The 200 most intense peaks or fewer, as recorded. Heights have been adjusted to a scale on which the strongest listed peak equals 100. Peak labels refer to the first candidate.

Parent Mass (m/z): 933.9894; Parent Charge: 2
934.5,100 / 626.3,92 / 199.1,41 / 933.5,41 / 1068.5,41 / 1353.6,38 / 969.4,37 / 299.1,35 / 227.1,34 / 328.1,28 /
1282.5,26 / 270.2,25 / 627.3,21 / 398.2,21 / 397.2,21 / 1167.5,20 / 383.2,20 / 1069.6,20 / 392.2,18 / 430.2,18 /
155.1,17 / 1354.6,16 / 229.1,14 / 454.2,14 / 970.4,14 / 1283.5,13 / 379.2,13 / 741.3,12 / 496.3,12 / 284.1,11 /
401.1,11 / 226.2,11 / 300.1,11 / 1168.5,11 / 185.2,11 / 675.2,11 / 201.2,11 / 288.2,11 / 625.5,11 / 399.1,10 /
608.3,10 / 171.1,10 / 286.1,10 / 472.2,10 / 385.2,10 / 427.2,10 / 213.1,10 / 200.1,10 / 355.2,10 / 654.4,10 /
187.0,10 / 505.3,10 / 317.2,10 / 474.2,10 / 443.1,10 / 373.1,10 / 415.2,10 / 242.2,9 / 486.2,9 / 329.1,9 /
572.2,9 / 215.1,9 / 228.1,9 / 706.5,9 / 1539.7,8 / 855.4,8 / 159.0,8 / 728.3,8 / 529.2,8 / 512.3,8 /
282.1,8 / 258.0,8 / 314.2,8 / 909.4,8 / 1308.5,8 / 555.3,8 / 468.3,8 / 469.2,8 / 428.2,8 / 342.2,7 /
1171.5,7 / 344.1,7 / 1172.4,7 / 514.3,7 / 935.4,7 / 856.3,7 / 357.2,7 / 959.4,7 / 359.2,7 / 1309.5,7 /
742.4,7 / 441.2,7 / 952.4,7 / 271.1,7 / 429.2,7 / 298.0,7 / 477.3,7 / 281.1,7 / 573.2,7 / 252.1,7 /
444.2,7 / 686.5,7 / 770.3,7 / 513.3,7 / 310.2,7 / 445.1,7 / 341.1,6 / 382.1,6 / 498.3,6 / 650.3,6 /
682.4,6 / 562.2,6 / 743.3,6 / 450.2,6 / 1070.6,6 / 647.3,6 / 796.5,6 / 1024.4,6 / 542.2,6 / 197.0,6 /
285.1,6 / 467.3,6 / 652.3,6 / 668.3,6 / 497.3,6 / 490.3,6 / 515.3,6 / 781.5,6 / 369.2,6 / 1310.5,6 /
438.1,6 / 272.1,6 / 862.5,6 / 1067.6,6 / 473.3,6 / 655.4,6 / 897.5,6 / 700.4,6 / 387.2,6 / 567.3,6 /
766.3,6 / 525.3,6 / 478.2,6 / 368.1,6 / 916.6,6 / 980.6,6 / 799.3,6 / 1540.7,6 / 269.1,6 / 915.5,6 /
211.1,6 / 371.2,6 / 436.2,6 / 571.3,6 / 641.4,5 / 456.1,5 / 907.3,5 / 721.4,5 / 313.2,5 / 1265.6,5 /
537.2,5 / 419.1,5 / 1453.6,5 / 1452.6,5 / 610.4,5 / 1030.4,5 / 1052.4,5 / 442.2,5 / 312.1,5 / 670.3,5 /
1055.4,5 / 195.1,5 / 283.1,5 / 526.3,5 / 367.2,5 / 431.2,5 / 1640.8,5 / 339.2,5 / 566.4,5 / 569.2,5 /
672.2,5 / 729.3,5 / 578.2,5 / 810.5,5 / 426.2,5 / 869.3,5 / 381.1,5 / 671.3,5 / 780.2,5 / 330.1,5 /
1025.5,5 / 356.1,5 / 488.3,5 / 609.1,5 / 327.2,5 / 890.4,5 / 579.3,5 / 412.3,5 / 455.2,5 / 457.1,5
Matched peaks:
155.1: y_1 +K(+8)
242.2: y_2 +S
299.1: y_3 +G
398.2: y_4 +V
529.2: y_5 +M
626.3: y_6 +P
741.3: y_7 +D
855.4: y_8 +N
969.4: y_9 +N
1068.5: y_10 +V
1167.5: y_11 +V
1282.5: y_12 +D
1353.6: y_13 +A
1539.7: y_15 +SV
1640.8: y_16 +T
227.1: b_2 +LI
328.1: b_3 +T
415.2: b_4 +S
514.3: b_5 +V
700.4: b_7 +AD
799.3: b_8 +V
281.1: y_3-H2O
282.1: y_3-NH3
608.3: y_6-H2O
310.2: b_3-H2O
397.2: b_4-H2O
496.3: b_5-H2O
567.3: b_6-H2O
682.4: b_7-H2O
781.5: b_8-H2O
199.1: a_2
387.2: a_4
486.2: a_5
609.1: y_6-H2O 13C
627.3: y_6 13C
742.4: y_7 13C
970.4: y_9 13C
1069.6: y_10 13C
1168.5: y_11 13C
1283.5: y_12 13C
1354.6: y_13 13C
1540.7: y_15 13C
Leading candidate: LITSVADVVNNDPMVGSK(+8) - 99%
Modified residues: a heavy SILAC label on K18
Calculated mass: 1865.9648 Da
Explained intensity: 36%
Bonds covered: 16 of 17
Protein match: Glycogen phosphorylase, liver form (PYGL, P06737)
Observed mass: 1865.964 Da

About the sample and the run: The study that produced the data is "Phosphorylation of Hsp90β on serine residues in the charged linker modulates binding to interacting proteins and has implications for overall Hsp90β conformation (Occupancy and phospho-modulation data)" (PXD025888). The sample is from Homo sapiens. For these measurements the instrument was Orbitrap Fusion. Fragment m/z values are accurate only to about 0.5.